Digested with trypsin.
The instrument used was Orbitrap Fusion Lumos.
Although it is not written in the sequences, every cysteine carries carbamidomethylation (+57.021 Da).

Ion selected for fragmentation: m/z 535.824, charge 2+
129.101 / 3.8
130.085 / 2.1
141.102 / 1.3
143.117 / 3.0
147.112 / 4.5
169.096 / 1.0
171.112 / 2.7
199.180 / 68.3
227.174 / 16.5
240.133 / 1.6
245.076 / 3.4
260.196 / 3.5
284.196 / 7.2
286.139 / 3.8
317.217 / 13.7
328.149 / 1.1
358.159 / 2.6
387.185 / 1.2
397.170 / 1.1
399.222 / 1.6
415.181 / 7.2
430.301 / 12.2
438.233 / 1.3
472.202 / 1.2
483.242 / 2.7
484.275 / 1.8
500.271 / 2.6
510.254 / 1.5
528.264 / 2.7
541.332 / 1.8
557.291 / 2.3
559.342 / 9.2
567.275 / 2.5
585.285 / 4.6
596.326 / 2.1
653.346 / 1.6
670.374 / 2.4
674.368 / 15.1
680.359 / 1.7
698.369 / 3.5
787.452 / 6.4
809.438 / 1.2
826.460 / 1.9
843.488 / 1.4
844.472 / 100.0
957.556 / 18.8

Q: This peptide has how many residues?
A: A total of 10 residues.

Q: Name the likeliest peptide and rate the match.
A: LLGLN(+0.98)ELGLK
Confidence: secure

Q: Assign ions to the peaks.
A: 147.112 -> y1, 260.196 -> y2, 317.217 -> y3, 430.301 -> y4, 559.342 -> y5, 674.368 -> y6, 787.452 -> y7, 844.472 -> y8, 957.556 -> y9, 227.174 -> b2, 284.196 -> b3, 129.101 -> y1-H2O, 130.085 -> y1-NH3, 541.332 -> y5-H2O, 826.460 -> y8-H2O, 199.180 -> a2, 143.117 -> internal-LG-CO, 171.112 -> internal-LG, 245.076 -> internal-N(+0.98)E, 286.139 -> internal-GLN(+0.98), 358.159 -> internal-LN(+0.98)E, 399.222 -> internal-LGLN(+0.98), 415.181 -> internal-GLN(+0.98)E